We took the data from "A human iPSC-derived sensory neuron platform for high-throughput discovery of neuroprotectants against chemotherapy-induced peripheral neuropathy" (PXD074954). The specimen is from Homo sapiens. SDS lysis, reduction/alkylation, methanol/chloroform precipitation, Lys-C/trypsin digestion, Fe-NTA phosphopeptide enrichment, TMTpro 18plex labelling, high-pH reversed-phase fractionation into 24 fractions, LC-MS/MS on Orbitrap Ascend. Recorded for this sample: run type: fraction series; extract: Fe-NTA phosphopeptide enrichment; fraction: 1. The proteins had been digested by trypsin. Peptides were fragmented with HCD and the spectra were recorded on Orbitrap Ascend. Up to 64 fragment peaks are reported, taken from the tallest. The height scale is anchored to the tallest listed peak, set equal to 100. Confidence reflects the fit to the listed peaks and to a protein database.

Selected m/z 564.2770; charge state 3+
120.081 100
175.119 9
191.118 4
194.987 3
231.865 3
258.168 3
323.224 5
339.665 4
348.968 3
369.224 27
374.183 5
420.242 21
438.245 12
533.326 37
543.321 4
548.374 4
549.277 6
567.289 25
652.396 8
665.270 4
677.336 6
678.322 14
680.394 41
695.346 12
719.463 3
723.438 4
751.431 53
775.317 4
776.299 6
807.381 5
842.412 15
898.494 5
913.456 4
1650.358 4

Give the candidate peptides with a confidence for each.
1) (tmtpro)-DLFAFQES(ph)PPR (secure, 99%)

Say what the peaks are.
120.081 imm F
175.119 y1
369.224 y3
420.242 b1
438.245 y4-H3PO4
533.326 b2
567.289 y5-H3PO4
652.396 a3
665.270 y5
680.394 b3
695.346 y6-H3PO4
723.438 a4
751.431 b4
775.317 y6-H2O
776.299 y6-NH3
842.412 y7-H3PO4
898.494 b5
913.456 y8-H3PO4

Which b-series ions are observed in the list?
b1, b2, b3, b4 and b5.

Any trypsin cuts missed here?
Zero missed sites.

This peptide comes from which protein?
Serine/threonine-protein kinase Nek4 (NEK4, P51957), residues 556 to 566.